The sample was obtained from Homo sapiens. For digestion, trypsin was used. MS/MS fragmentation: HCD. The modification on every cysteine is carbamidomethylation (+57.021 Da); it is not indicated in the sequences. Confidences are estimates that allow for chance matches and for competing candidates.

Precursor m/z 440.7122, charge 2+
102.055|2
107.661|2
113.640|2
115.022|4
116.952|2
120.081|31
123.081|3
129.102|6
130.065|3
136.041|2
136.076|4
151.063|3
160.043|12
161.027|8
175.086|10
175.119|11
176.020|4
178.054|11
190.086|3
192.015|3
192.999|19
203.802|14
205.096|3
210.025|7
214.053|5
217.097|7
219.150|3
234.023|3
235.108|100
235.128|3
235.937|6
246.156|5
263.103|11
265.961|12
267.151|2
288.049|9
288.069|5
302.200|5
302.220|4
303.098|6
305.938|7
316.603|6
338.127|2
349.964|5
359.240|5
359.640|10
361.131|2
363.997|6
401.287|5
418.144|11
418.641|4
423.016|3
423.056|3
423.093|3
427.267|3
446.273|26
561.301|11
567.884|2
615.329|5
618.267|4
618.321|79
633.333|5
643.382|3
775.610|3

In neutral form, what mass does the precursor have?
879.410 Da, the result of (m/z minus 1.00728) times 2.

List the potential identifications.
DFGDSLAR [firm, 99%]

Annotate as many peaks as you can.
235.108 → a2
618.321 → y6
120.081 → immonium F
446.273 → y4
561.301 → y5
263.103 → b2
175.119 → y1
359.240 → y3
246.156 → y2
205.096 → int(FG)

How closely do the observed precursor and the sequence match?
The mass error is +1.4 ppm, as the calculated m/z is 440.7116.

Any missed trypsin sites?
The peptide contains none.